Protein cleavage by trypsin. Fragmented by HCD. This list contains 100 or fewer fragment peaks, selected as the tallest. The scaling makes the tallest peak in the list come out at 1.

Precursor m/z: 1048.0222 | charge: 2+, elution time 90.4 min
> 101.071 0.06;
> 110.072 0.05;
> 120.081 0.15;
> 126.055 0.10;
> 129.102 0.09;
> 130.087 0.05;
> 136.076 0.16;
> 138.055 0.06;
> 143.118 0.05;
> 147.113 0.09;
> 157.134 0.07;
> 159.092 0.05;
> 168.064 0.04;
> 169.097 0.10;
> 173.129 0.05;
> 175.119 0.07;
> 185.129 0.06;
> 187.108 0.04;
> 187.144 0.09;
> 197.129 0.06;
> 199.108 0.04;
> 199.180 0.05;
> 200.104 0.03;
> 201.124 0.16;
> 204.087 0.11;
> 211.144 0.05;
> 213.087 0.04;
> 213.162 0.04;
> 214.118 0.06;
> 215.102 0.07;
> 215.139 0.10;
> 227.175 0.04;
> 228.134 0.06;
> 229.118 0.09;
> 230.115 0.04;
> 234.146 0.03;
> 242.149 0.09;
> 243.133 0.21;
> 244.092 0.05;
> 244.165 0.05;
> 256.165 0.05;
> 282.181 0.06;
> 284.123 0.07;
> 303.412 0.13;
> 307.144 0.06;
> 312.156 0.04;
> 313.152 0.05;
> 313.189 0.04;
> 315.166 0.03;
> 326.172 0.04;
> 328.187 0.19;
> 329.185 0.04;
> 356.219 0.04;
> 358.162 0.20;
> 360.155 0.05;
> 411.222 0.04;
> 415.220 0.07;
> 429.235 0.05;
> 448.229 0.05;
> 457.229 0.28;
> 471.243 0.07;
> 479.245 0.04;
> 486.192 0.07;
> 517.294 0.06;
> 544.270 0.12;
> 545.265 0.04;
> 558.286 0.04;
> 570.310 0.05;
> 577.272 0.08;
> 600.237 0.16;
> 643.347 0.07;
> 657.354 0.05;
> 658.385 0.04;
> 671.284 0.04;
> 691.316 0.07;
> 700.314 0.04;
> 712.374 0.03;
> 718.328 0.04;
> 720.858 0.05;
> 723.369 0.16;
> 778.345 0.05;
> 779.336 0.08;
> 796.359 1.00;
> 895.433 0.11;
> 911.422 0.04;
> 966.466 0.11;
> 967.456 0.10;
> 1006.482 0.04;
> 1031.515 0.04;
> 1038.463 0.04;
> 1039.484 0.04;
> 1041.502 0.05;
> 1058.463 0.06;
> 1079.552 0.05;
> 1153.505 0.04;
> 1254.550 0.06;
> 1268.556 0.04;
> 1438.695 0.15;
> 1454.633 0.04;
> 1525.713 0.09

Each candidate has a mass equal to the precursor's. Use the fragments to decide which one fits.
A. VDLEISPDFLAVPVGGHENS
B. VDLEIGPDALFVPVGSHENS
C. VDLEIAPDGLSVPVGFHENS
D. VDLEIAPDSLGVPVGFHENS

A

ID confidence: 99%
Peaks accounted for: immonium H = 110.072, immonium F = 120.081, a2+ = 187.108, internal VGG = 214.118, b2+ = 215.102, b3+ = 328.187, internal LEI = 356.219, internal DLE = 358.162, internal PDF = 360.155, a4+ = 429.235, internal PVGGH = 448.229, b4+ = 457.229, internal DLEI = 471.243, y4+ = 486.192, b5+ = 570.310, internal PVGGHE = 577.272, y6+ = 600.237, internal PDFLAV = 643.347, b6+ = 657.354, y8-H2O+ = 778.345, y8-NH3+ = 779.336, y8+ = 796.359, y9+ = 895.433, y10+ = 966.466, y11+ = 1079.552, y14+ = 1438.695, y15+ = 1525.713